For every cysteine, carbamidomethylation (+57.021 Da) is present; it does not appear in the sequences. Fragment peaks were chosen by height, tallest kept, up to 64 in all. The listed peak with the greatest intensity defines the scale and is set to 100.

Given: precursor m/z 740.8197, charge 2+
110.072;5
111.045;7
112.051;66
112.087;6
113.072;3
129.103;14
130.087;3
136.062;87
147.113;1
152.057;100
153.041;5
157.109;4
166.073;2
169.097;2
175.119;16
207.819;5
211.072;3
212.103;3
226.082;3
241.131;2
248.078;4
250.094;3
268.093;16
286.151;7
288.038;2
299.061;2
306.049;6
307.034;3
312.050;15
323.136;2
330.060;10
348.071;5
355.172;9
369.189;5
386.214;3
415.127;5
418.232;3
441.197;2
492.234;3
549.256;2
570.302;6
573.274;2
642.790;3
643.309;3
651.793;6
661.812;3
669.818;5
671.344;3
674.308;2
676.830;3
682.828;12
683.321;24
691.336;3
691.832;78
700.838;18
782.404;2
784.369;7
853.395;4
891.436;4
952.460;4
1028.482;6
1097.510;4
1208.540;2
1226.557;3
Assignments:
parent-H3PO4 2+	691.832
y1	175.119
b3-H3PO4	355.172
b2	286.151
R-NH3 immonium	112.087
y5	570.302
y9	1028.482
y3-NH3	369.189
H immonium	110.072
y1-H2O	157.109
y10-H3PO4	1097.510
y8	891.436
y3	386.214
b4-H3PO4	492.234
y11-H3PO4	1226.557
y6	671.344
b11-H3PO4	1208.540
b5-H3PO4	549.256
Ranked matches: {"RES[+79.9663]HGYTPSPNR": "confident, 99%"}
Modified residues: phosphorylation on S3 | Chemical formula: C58H90N21O23P | Theoretical neutral mass: 1479.6256 Da | Precursor error: -0.5 ppm | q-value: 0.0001 | Protein match: Chitin synthase export chaperone (csc-1, Q7SB92) | Observed mass: 1479.625 Da | Order taken from the database: R1-E2, G5-Y6, P8-S9, P10-N11

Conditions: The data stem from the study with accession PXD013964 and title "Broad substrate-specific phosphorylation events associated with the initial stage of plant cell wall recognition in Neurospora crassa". In terms of species, the sample is from Neurospora crassa. The peptides come from proteins digested with trypsin. Instrument: Q Exactive.